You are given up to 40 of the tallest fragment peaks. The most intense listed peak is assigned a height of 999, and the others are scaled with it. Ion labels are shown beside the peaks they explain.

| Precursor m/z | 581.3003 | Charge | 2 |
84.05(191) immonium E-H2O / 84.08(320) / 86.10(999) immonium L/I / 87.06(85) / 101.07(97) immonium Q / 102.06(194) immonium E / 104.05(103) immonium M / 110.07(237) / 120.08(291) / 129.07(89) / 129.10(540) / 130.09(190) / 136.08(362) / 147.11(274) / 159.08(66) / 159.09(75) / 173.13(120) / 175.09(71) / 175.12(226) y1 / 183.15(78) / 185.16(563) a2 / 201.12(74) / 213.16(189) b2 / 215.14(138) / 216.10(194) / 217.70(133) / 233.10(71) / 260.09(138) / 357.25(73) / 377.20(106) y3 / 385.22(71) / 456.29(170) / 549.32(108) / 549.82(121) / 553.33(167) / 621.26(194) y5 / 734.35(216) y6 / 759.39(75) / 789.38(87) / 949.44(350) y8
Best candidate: LVSQIEDAMR (99%)
Modifications: none
Chemical formula: C48H84N14O17S
Monoisotopic mass: 1160.5860 Da
Mass error: +0.1 ppm
Matched intensity: 44%
Cleavages seen: 5 of 9
Organism: Mus musculus

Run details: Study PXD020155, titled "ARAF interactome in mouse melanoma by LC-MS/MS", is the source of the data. The origin of the sample is Mus musculus. Sample conditions: strain: NRAS-mutated mouse melanoma cells; material: cultured melanoma cells; medium: HAM F-12 with 10% fetal bovine serum; extract: anti-ARAF immunoprecipitation, on-bead tryptic digest. Enzyme: trypsin. Acquired on Q Exactive HF-X with HCD.